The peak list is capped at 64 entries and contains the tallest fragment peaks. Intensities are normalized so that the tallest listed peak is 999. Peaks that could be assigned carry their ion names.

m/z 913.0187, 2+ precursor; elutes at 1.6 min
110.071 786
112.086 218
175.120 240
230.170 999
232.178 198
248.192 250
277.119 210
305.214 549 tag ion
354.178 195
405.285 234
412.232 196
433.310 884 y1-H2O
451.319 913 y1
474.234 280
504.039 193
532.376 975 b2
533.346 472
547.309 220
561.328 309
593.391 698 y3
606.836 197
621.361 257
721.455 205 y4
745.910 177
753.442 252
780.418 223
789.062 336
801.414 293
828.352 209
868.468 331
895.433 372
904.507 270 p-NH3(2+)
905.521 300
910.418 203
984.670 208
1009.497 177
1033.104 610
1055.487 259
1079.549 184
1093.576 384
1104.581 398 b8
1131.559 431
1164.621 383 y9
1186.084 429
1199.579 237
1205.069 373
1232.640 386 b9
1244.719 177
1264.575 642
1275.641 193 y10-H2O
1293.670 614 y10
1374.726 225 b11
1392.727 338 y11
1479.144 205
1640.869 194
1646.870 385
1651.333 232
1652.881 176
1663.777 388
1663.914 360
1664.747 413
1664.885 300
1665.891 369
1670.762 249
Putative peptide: K[TMTpro]VEGAGEEQAAK[TMTpro] (prob. 0.70); or anything else (prob. 0.30)

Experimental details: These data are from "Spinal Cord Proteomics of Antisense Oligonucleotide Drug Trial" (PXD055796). Organism: Homo sapiens. The sample: run type: fraction series; material: spinal cord tissue; extract: high-pH reversed-phase peptide fraction; fraction: 55. Protease for the digest: trypsin. Instrument: Orbitrap Astral; fragmentation: HCD.